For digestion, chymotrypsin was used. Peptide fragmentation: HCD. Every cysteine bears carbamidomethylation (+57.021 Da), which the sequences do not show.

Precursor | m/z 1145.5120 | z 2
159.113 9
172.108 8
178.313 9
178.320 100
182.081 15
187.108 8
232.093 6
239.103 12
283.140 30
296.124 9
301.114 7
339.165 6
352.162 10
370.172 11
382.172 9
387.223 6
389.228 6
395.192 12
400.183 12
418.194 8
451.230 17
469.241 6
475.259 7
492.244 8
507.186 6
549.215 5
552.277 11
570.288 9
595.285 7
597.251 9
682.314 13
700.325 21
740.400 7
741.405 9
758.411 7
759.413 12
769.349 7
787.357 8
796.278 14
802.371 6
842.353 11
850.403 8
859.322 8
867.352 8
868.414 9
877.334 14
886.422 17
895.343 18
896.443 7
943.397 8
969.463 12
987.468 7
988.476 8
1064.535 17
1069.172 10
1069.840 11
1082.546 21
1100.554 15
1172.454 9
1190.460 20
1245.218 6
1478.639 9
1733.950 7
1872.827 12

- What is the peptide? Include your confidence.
  SVSGSPGQSVTISCTGTSSDVGGY (99%)

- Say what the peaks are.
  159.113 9 a2
172.108 8 none
178.313 9 none
178.320 100 none
182.081 15 y1
187.108 8 b2
232.093 6 internal SGS
239.103 12 y2
283.140 30 internal PGQ
296.124 9 y3
301.114 7 none
339.165 6 none
352.162 10 none
370.172 11 internal SPGQ
382.172 9 none
387.223 6 none
389.228 6 none
395.192 12 y4
400.183 12 b5-H2O
418.194 8 b5
451.230 17 none
469.241 6 internal PGQSV
475.259 7 none
492.244 8 none
507.186 6 none
549.215 5 none
552.277 11 none
570.288 9 internal PGQSVT
595.285 7 none
597.251 9 y6
682.314 13 b8-H2O
700.325 21 b8
740.400 7 none
741.405 9 none
758.411 7 none
759.413 12 none
769.349 7 b9-H2O
787.357 8 b9
796.278 14 none
802.371 6 none
842.353 11 y9
850.403 8 none
859.322 8 none
867.352 8 none
868.414 9 b10-H2O
877.334 14 none
886.422 17 b10
895.343 18 none
896.443 7 none
943.397 8 y10
969.463 12 b11-H2O
987.468 7 b11
988.476 8 b11 isotope
1064.535 17 none
1069.172 10 none
1069.840 11 none
1082.546 21 b12-H2O
1100.554 15 b12
1172.454 9 y12-H2O
1190.460 20 y12
1245.218 6 none
1478.639 9 none
1733.950 7 none
1872.827 12 y19

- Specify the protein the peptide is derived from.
  Immunoglobulin lambda variable 2-11 (IGLV2-11, P01706), residues 28 to 51.